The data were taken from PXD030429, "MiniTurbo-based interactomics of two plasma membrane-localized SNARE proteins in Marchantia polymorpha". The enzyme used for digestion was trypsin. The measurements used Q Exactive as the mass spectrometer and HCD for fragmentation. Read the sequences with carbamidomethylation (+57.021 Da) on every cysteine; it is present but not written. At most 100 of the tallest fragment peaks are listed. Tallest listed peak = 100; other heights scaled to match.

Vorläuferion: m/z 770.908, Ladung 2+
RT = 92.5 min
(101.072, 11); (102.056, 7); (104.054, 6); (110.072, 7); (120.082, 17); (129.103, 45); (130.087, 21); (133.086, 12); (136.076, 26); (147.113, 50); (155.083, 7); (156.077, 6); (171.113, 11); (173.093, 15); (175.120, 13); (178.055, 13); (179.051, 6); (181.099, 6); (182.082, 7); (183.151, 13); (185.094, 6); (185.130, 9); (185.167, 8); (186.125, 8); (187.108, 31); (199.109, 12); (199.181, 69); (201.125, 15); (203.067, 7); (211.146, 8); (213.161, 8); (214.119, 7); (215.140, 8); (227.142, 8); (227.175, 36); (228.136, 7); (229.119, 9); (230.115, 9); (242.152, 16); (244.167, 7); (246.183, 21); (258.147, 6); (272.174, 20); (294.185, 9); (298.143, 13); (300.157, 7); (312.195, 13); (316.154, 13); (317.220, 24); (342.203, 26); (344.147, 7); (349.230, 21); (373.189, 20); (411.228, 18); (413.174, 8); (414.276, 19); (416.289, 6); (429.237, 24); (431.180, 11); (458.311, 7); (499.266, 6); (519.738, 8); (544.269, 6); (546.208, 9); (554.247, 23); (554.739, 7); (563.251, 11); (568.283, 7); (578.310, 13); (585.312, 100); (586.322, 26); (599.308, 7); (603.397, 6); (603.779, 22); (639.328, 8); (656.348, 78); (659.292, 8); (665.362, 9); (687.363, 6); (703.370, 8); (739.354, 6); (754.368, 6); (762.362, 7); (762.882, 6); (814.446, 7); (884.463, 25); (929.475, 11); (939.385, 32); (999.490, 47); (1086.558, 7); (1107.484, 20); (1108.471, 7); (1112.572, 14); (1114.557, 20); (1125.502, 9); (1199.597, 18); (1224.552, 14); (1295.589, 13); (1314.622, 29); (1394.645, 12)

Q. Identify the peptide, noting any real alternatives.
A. {"LIDSLDDIAPANQR": "fairly confident, 90%"}

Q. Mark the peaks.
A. Q immonium (101.072), y1 (175.120), a2 (199.181), b2 (227.175), internal DIA (300.157), b3 (342.203), internal LDD (344.147), b4-H2O (411.228), b4 (429.237), internal DSLD (431.180), y5-NH3 (568.283), y5 (585.312), b6-H2O (639.328), y6 (656.348), b7-H2O (754.368), y8 (884.463), y9 (999.490), y10 (1112.572), y11 (1199.597), y12 (1314.622)

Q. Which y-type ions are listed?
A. y1, y5, y6, y8, y9, y10, y11 and y12.

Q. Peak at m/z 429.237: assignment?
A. The peak at m/z 429.237 comes from b4, that is, the first 4 residues (LIDS), charge 1+.

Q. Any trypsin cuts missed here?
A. None present.